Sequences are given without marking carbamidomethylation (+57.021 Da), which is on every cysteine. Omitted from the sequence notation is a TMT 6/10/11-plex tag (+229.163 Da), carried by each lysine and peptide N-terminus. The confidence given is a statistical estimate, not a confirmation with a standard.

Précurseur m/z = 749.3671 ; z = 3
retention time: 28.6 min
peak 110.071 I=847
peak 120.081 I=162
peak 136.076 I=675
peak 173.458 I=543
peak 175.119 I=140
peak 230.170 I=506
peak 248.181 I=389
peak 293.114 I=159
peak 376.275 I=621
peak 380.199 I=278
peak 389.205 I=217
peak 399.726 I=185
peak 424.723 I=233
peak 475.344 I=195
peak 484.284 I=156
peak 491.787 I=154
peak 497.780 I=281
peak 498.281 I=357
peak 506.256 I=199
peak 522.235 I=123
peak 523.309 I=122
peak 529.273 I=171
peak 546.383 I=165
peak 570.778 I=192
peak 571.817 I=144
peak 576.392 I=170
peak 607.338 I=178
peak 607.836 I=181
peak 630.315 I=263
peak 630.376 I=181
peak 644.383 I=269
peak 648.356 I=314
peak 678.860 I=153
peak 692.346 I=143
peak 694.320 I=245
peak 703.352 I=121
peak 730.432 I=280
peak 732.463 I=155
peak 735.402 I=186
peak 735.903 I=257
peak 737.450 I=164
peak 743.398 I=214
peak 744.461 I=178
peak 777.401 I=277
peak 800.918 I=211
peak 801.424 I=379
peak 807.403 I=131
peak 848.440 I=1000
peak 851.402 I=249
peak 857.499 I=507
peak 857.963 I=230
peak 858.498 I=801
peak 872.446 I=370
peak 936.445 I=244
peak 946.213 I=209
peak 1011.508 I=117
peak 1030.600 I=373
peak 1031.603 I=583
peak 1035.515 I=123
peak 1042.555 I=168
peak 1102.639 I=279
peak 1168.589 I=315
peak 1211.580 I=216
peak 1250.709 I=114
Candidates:
1. IASEM[+15.9949]AYEAVELTAAEM[+15.9949]R, probability 99%
PTMs: oxidation on M5 and oxidation on M17
Formula: C92[13C]4H157N22[15N]O34S2
Matched intensity: 25%
Bond coverage: 9 of 17
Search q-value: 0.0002
From protein: A-kinase anchor protein 4 (AKAP4, Q5JQC9)
Residues: 270-287
Protein's organism: Homo sapiens
Peak assignments:
m/z 136.076: immonium Y
m/z 175.119: y1
m/z 230.170: intact tag
m/z 522.235: y4
m/z 529.273: y5-CH4SO
m/z 694.320: y6
m/z 777.401: b5
m/z 807.403: y7
m/z 848.440: b6
m/z 872.446: y8-CH4SO
m/z 936.445: y8
m/z 1011.508: b7
m/z 1035.515: y9
m/z 1042.555: y10-CH4SO
m/z 1211.580: b9
Probable second peptide in the scan: VSLDVNHFAPDELTVK/3 at m/z 748.09, with y1 376.275, y2 475.344, y3 576.392, b4 644.383, b6 857.499, y7 1030.600

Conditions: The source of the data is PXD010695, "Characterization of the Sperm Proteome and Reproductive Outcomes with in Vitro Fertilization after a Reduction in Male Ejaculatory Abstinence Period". Derived from Homo sapiens. The study asks why semen from a short ejaculatory abstinence gives better sperm quality and IVF outcomes. Normal men gave a semen sample after 3–7 days of abstinence and a second one after 1–3 hours, and sperm proteomes and protein lysine modifications were compared between the two abstinence periods. The digest was prepared with trypsin. Data were collected with HCD fragmentation on Orbitrap Fusion.